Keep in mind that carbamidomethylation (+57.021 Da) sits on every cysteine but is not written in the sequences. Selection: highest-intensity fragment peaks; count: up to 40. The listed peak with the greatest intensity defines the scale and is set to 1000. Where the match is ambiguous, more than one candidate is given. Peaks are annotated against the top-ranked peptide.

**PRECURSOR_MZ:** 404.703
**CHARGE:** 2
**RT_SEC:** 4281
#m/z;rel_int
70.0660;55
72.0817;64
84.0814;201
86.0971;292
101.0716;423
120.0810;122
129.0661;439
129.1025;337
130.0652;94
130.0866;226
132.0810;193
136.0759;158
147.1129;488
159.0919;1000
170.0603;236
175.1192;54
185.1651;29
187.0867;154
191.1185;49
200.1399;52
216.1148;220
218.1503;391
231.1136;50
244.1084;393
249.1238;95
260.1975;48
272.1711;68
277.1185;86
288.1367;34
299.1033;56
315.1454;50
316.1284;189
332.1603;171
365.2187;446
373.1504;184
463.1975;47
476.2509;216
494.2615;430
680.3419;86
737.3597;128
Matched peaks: 84.08: immonium K-NH3; 101.07: a_2; 120.08: immonium F; 129.07: b_2; 129.10: y_1-H2O; 130.09: y_1-NH3; 147.11: y_1; 159.09: immonium W; 200.14: y_2-H2O; 216.11: GW-CO internal; 218.15: y_2; 244.11: GW internal; 249.12: EF-CO internal; 277.12: EF internal; 288.14: WE-CO internal; 315.15: b_3; 316.13: WE internal; 332.16: y_5-NH3^2; 365.22: y_3; 373.15: GWE internal; 463.20: WEF internal; 476.25: y_4-H2O; 494.26: y_4; 680.34: y_5; 737.36: y_6
Top candidate: AGWEFAK
Reliability: very strong
Competing matches: n/a
Mods: none
Matched intensity: 80%
Cleavages seen: 6 of 6
Measured neutral mass: 807.391 Da
Stretches of unproven order: none

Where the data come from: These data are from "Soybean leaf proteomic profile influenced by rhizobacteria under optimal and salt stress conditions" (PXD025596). The sample analysed here came from Glycine max. Experimental condition: material: leaf; setting: growth chamber, vermiculite; time: 28 days after planting. Cleaved with trypsin. Analysis was carried out on Q Exactive HF.